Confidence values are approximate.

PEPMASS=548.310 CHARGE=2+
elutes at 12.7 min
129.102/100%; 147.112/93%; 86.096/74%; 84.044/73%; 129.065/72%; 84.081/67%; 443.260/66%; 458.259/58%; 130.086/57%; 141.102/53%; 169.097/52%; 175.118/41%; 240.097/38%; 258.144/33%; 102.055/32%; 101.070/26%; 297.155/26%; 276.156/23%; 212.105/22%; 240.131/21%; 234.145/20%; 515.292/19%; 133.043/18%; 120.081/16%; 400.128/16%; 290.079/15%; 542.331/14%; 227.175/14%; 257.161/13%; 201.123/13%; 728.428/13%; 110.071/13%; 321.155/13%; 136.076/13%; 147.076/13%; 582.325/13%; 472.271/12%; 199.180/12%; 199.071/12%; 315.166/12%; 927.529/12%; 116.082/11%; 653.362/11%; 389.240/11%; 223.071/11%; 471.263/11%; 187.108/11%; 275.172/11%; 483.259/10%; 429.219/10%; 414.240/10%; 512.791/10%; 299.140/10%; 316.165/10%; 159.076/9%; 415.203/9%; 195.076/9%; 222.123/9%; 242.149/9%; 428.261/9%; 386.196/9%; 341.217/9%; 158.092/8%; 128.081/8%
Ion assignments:
m/z 147.112: y1 +K
m/z 275.172: y2 +Q
m/z 443.260: y4 +PA
m/z 542.331: y5 +V
m/z 728.428: y6 +K[+58.0055]
m/z 927.529: y8 +AQ
m/z 512.791: y9(2+) +P
m/z 169.097: b2 +AP
m/z 240.131: b3 +A
m/z 653.362: b6 +QK[+58.0055]V
m/z 129.102: y1-H2O
m/z 130.086: y1-NH3
m/z 257.161: y2-H2O
m/z 258.144: y2-NH3
m/z 222.123: b3-H2O
m/z 141.102: a2
m/z 297.155: internal PAQ
m/z 582.325: internal PAQK[+58.0055]V
m/z 84.044: imm(Q-NH3)
m/z 84.081: imm(K-NH3)
m/z 101.070: imm(Q)
Proposed sequence: APAQK[+58.0055]VPAQK, probability 75%
Measured neutral mass: 1094.605 Da

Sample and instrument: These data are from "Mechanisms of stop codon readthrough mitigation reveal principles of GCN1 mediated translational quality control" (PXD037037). The study covers Caenorhabditis elegans and Homo sapiens. Proteins were proteolysed with trypsin. The measurements used Q Exactive HF as the mass spectrometer and HCD for fragmentation.